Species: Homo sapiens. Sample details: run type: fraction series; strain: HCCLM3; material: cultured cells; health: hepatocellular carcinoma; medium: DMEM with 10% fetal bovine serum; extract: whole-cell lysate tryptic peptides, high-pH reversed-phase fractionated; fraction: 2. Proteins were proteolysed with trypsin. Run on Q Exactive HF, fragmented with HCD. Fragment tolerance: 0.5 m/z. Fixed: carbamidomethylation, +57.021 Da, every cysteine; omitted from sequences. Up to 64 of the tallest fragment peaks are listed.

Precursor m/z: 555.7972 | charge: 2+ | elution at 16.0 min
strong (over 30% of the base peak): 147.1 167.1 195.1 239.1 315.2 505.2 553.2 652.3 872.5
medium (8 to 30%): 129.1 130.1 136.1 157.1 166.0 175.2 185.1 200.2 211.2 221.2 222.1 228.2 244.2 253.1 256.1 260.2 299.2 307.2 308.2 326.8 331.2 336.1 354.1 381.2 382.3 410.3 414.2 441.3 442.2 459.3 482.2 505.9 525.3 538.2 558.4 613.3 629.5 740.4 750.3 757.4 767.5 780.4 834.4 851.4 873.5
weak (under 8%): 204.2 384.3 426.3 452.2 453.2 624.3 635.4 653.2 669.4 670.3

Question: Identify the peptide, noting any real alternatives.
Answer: THDQAVQALK [99%]

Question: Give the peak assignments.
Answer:
147.1	y1 +K
260.2	y2 +L
331.2	y3 +A
459.3	y4 +Q
558.4	y5 +V
629.5	y6 +A
315.2	y6++
757.4	y7 +Q
872.5	y8 +D
505.2	y9++ +H
239.1	b2 +TH
354.1	b3 +D
482.2	b4 +Q
553.2	b5 +A
652.3	b6 +V
780.4	b7 +Q
851.4	b8 +A
426.3	b8++
129.1	y1-H2O
441.3	y4-H2O
442.2	y4-NH3
740.4	y7-NH3
336.1	b3-H2O
635.4	b6-NH3
834.4	b8-NH3
211.2	a2
624.3	a6
653.2	b6 13C
873.5	y8 13C

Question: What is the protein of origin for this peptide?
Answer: Beta-2-syntrophin (SNTB2, Q13425), residues 175 to 184.